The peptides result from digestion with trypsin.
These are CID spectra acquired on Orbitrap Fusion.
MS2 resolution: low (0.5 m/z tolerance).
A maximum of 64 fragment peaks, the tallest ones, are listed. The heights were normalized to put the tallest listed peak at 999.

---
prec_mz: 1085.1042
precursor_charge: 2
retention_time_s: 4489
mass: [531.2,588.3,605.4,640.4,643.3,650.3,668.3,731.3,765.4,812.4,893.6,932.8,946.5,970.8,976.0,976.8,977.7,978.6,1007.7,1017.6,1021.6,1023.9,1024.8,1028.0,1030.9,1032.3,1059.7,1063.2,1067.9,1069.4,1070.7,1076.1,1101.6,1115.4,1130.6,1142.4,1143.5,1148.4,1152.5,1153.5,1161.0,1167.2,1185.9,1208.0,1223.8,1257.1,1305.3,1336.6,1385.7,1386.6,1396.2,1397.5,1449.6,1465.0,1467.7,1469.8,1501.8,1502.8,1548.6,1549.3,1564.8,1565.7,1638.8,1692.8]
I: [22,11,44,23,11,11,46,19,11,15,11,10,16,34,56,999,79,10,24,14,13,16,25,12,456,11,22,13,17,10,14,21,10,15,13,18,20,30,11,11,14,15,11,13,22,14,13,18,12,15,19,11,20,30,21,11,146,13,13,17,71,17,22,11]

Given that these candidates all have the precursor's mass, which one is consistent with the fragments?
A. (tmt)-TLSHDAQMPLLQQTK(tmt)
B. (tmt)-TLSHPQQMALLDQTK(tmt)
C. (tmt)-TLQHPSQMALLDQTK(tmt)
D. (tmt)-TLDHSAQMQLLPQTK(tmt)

The answer is B, (tmt)-TLSHPQQMALLDQTK(tmt). Counting the matched b and y ions gives 8 for A, 17 for B, 13 for C and 5 for D.

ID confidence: very high, 99%
Matched peaks:
531.2  b3
605.4  y3
640.4  a4
668.3  b4
1076.1  p-H2O 2+
1148.4  y8
1223.8  b9
1449.6  b11
1501.8  y11
1502.8  y11 isotope
1564.8  b12
1565.7  b12 isotope
1638.8  y12